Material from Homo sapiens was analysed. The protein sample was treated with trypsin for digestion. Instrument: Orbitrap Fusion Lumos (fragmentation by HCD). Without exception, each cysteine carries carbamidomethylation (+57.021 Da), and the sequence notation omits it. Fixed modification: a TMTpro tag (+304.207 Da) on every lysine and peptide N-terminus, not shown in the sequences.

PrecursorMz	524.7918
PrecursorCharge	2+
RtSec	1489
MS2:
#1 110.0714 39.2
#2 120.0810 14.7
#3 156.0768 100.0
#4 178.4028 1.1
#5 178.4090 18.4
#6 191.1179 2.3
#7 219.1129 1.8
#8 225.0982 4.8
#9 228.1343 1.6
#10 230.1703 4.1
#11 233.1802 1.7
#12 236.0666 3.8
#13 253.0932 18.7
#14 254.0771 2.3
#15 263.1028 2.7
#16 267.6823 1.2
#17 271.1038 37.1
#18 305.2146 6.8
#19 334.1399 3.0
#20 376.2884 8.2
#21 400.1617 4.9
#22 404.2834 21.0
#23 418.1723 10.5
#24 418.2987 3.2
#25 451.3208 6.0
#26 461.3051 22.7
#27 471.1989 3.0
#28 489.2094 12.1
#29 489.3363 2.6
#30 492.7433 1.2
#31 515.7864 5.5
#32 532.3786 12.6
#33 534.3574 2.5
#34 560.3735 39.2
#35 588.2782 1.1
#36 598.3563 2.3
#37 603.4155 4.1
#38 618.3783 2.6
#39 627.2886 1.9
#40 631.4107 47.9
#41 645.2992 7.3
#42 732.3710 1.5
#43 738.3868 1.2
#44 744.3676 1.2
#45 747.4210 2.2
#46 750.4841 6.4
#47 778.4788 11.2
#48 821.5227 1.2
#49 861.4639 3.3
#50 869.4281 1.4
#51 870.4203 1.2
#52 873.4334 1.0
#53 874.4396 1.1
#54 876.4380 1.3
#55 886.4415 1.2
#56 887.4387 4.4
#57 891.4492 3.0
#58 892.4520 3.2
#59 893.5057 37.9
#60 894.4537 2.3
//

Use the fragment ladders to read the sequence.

At charge 2+, a precursor m/z of 524.7918 gives a neutral mass of 1047.569 Da.

The y ladder begins at 19.018 (water plus a proton) and is read from the C-terminus:
y1 156.0768: +137.0590 = H
y2 271.1038: +115.0270 = D
y3 418.1723: +147.0685 = F
y4 489.2094: +71.0371 = A
y5 588.2782: +99.0688 = V
y6 645.2992: +57.0210 = G
The gap from the last y ion to the whole peptide (MH+) is 403.28, which corresponds to V with the terminal +304.21

For the b series, read from the N-terminus and start from a proton (1.007):
b1 404.2834: +403.2761 = V with the terminal +304.21
b2 461.3051: +57.0217 = G
b3 560.3735: +99.0684 = V
b4 631.4107: +71.0372 = A
b5 778.4788: +147.0681 = F
b6 893.5057: +115.0269 = D
Gap from the last b ion to MH+ - H2O: 137.06 = H

Record: peptide VGVAFDH, matched; mass 1047.567 Da, calculated.

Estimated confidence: confident, 99%
Peak labels:
| m/z | ion |
|---|---|
| 110.0714 | immonium H |
| 120.0810 | immonium F |
| 156.0768 | y1 |
| 191.1179 | internal AF-CO |
| 219.1129 | internal AF |
| 228.1343 | internal GVA |
| 253.0932 | y2-H2O |
| 263.1028 | internal FD |
| 271.1038 | y2 |
| 305.2146 | whole tag |
| 334.1399 | internal AFD |
| 376.2884 | a1 |
| 400.1617 | y3-H2O |
| 404.2834 | b1 |
| 418.1723 | y3 |
| 461.3051 | b2 |
| 471.1989 | y4-H2O |
| 489.2094 | y4 |
| 515.7864 | prec-H2O^2 |
| 532.3786 | a3 |
| 560.3735 | b3 |
| 588.2782 | y5 |
| 603.4155 | a4 |
| 627.2886 | y6-H2O |
| 631.4107 | b4 |
| 645.2992 | y6 |
| 750.4841 | a5 |
| 778.4788 | b5 |
| 893.5057 | b6 |